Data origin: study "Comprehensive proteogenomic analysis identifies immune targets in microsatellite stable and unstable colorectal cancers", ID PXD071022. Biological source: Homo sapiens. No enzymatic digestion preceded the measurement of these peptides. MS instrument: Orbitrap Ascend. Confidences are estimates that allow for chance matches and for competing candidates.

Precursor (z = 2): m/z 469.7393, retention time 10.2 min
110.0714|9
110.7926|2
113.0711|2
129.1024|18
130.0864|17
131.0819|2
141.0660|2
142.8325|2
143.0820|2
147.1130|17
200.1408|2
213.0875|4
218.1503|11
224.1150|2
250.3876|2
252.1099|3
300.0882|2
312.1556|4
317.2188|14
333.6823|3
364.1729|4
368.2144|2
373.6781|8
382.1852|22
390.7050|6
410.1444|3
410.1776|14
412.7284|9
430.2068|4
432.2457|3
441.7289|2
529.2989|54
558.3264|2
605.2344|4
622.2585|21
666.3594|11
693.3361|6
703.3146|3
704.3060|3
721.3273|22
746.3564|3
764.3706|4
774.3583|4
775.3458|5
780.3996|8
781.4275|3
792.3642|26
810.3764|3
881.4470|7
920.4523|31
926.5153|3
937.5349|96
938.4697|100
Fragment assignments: y1 +K = 147.1130, y2 +A = 218.1503, y3 +V = 317.2188, y4 +D = 432.2457, y5 +P = 529.2989, y6 +H = 666.3594, y6^2 = 333.6823, y7 +N = 780.3996, y7^2 = 390.7050, y8 +T = 881.4470, b4 = 410.1776, b6 +PD = 622.2585, b7 +V = 721.3273, b8 +A = 792.3642, y1-H2O = 129.1024, y1-NH3 = 130.0864, y2-H2O = 200.1408, b2-H2O = 141.0660, b6-NH3 = 605.2344, b7-H2O = 703.3146, b7-NH3 = 704.3060, b8-H2O = 774.3583, a2 = 131.0819, a4 = 382.1852, a7 = 693.3361, a8 = 764.3706, precursor = 938.4697, int(PD) = 213.0875, int(NH-CO) = 224.1150, int(NH) = 252.1099, int(PDV) = 312.1556, imm. H = 110.0714
Sequences that fit:
  GTNHPDVAK (very strong)
Mods: none; Elemental formula: C39H63N13O14; Mass error: +2.5 ppm; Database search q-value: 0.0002; Protein match: Kinesin light chain 4 (KLC4, Q9NSK0); Species: Homo sapiens; Measured neutral mass: 937.464 Da; Order not fixed by the main ion series: none